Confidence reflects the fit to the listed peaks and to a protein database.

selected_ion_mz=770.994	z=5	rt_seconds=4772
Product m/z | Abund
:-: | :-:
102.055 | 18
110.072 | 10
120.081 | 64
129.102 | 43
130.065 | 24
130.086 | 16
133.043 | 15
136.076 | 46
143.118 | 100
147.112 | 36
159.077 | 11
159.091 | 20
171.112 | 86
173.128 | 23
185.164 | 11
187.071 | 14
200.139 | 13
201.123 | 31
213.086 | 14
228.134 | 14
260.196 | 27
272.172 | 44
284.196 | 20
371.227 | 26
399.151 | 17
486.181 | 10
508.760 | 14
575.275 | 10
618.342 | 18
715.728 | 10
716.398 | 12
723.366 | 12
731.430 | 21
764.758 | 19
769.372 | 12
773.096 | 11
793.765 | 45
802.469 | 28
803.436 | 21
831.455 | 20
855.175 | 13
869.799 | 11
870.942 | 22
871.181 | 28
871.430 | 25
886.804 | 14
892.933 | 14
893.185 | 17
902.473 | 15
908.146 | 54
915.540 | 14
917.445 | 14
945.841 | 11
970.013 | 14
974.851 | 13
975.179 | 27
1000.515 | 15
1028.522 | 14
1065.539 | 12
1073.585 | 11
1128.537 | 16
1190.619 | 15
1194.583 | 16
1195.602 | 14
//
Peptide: AVISPDGEC[+57.0215]SIDDLSFYVNRLSSLVIQM[+15.9949]AHKEIK 90%
Calculated monoisotopic mass: 3849.9281 Da
Explained intensity: 61%
Cleavages seen: 16 of 33
Source protein: A-kinase anchor protein 4 (AKAP4, Q5JQC9)
Location: 204-237
Neutral mass: 3849.934 Da
Order taken from the database: A1-V2, D6-E8, Y17-I26, Q27-E32
Annotated peaks:
| m/z | ion |
|---|---|
| 147.11 | y1 |
| 260.20 | y2 |
| 1000.52 | y8 |
| 715.73 | y18+++ |
| 764.76 | y19+++ |
| 793.77 | y20+++ |
| 831.46 | y21+++ |
| 869.80 | y22+++ |
| 908.15 | y23+++ |
| 945.84 | y24+++ |
| 974.85 | y25+++ |
| 1128.54 | y29+++ |
| 171.11 | b2 |
| 284.20 | b3 |
| 371.23 | b4 |
| 769.37 | b8 |
| 129.10 | y1-H2O |
| 130.09 | y1-NH3 |
| 143.12 | a2 |
| 159.08 | GE-CO internal |
| 173.13 | IS-CO internal |
| 187.07 | GE internal |
| 201.12 | IS internal |
| 213.09 | PD internal |
| 399.15 | PDGE internal |
| 102.06 | imm. E |
| 110.07 | imm. H |
| 120.08 | imm. F |
| 133.04 | imm. C(cam) |
| 136.08 | imm. Y |
| 975.18 | y25+++ isotope |

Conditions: The sample material stems from Homo sapiens. Experimental condition: material: ejaculated spermatozoa. Protein cleavage by trypsin. The experiment used HCD for fragmentation.